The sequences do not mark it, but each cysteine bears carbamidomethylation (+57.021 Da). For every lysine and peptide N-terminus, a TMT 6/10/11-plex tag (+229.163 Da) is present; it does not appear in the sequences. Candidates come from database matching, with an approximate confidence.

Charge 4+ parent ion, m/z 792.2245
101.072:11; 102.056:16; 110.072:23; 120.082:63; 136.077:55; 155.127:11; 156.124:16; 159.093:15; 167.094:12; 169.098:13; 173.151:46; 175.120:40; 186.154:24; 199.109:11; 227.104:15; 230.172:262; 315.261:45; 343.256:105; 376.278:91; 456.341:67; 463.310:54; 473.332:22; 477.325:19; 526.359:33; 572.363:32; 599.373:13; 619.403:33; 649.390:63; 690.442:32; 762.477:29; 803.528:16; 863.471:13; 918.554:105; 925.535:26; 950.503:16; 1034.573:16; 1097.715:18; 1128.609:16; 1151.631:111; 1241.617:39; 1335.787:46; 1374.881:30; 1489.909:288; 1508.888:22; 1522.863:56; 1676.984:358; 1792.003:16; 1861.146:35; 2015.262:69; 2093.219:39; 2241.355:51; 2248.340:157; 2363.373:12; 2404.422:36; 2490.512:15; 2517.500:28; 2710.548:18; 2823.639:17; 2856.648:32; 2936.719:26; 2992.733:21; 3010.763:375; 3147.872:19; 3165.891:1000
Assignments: 102.06 [E immonium]; 136.08 [Y immonium]; 159.09 [W immonium]; 169.10 [int PA]; 199.11 [int PE-CO]; 227.10 [int PE]; 230.17 [whole tag]; 315.26 [a1]; 343.26 [b1]; 376.28 [y1]; 456.34 [b2]; 463.31 [y2]; 526.36 [int PAK]; 572.36 [int DVK]; 619.40 [b3]; 649.39 [y3]; 690.44 [b4]; 762.48 [y4]; 803.53 [b5]; 918.55 [b6]; 925.54 [y5]; 1151.63 [y7]; 1374.88 [b8]; 1489.91 [b9]; 1508.89 [y8]; 1676.98 [y10]; 1792.00 [y11]; 2015.26 [b12]; 2241.36 [b14]; 2248.34 [y13]; 2363.37 [y14]; 2404.42 [b15]; 2517.50 [b16]; 2710.55 [y17]; 2823.64 [y18]; 3165.89 [parent]
Ranked matches:
1) LIYALDVKDPAKPEYLWSK	0.99
Modifications: only the fixed ones | Formula: C140[13C]16H245N27[15N]4O37 | Theoretical neutral mass: 3164.8661 Da | Error: +0.9 ppm | Backbone bonds with an ion: 15 of 18 | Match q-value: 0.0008 | Source protein: Pilus assembly protein PilY (pilY1, Q0KEK2) | Location: 696-714 | Neutral mass: 3164.869 Da

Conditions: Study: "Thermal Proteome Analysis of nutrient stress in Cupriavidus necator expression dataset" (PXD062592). The sample under study is from Cupriavidus necator H16. Sample conditions: strain: H16; material: cells. Digestion protease: trypsin. Acquisition instrument: Q Exactive. Fragment peaks have been charge-reduced to 1+ wherever their charge could be determined.